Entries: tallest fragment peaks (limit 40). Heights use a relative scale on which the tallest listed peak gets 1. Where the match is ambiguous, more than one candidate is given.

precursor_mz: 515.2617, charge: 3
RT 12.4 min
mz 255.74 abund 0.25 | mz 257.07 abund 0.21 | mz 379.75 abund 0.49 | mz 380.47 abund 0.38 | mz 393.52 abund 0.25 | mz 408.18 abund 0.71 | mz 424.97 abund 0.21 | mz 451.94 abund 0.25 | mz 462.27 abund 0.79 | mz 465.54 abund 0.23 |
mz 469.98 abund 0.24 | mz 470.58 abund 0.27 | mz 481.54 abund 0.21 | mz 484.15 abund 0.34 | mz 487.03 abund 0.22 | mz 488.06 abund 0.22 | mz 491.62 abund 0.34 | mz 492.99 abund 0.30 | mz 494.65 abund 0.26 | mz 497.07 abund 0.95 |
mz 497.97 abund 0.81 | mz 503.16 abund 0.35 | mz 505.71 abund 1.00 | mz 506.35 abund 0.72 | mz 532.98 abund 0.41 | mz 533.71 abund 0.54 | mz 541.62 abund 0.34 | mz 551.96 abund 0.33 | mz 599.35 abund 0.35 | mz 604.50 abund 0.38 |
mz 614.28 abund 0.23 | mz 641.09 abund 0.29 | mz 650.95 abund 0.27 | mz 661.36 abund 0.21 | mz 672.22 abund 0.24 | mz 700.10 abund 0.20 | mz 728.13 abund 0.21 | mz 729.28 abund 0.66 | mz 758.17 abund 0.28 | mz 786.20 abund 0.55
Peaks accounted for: 462.27 y4, 506.35 b10++, 408.18 y9++, 729.28 b6, 786.20 b7, 379.75 y8++, 532.98 y5 or b11-H2O++, 599.35 b12++, 541.62 b11++, 758.17 y8, 470.58 b9++, 393.52 b7++, 661.36 y7
Possible peptides:
1) KIEETQGPGAADTAR 0.99
PTMs: none | Molecular formula: C63H106N20O25 | Source protein: 4Fe-4S dicluster domain-containing protein (Defa_01510, A0ABQ0E4K4) | Protein positions: 332-346 | Species: Desulfovibrio falkowii | Order not fixed by the main ion series: K1-Q6, T13-R15

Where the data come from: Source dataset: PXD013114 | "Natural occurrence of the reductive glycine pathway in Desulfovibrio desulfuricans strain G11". Sample from Desulfovibrio falkowii. Conditions of this sample: strain: G11 (DSM 7057); material: cells; medium: heterotrophic (acetate/H2/CO2/sulphate); time: late exponential phase. Protein digestion was performed with trypsin. Mass spectrometer: LTQ Orbitrap. Fragmentation method: CID. Fragments were measured at unit resolution, so match them within 0.5 m/z.